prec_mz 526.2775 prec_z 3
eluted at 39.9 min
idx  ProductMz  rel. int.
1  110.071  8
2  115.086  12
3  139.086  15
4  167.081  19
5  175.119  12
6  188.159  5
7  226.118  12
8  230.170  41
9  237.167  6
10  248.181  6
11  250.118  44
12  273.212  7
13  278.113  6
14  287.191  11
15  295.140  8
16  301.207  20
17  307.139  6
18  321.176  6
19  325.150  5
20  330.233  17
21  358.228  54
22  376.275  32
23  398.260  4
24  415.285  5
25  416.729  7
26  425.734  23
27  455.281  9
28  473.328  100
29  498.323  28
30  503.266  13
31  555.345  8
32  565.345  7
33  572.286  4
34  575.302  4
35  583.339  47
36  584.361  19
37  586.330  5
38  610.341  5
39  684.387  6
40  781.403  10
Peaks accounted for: [(376.275, "y1"), (473.328, "y2"), (237.167, "y2 2+"), (287.191, "b1"), (358.228, "b2"), (455.281, "b3"), (583.339, "b5"), (584.361, "y3-NH3"), (781.403, "b7-H3PO4"), (330.233, "a2"), (555.345, "a5"), (226.118, "internal PQ"), (230.170, "whole tag")]
Best candidate: [+229.1629]-GAPAGES[+79.9663]PQPK[+229.1629] 0.99
Molecular formula: C60[13C]8H112N15[15N]2O23P
Monoisotopic mass: 1575.8064 Da
Precursor mass error: +2.7 ppm
Cleavages seen: 6 of 10
Species: Homo sapiens
Cleavage: one end was not made by the enzyme

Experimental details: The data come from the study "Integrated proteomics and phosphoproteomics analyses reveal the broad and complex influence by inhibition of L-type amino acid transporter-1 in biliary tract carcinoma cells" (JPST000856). Biological source: Homo sapiens. Four biliary tract cancer cell lines were treated with the LAT1-specific inhibitor JPH203 to examine changes in protein expression and phosphorylation signalling. Treated and control samples of each cell line were labelled with tandem mass tags and analysed as whole proteome and as IMAC-enriched phosphoproteome, each labelled set split into several fractions. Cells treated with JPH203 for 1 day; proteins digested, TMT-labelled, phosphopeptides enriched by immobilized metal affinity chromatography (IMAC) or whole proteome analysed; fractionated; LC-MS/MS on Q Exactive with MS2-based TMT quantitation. Sample details: strain: KKU-213; material: biliary tract cancer cells; extract: IMAC phosphopeptide enrichment. Digestion was done with trypsin. Instrument used: Q Exactive.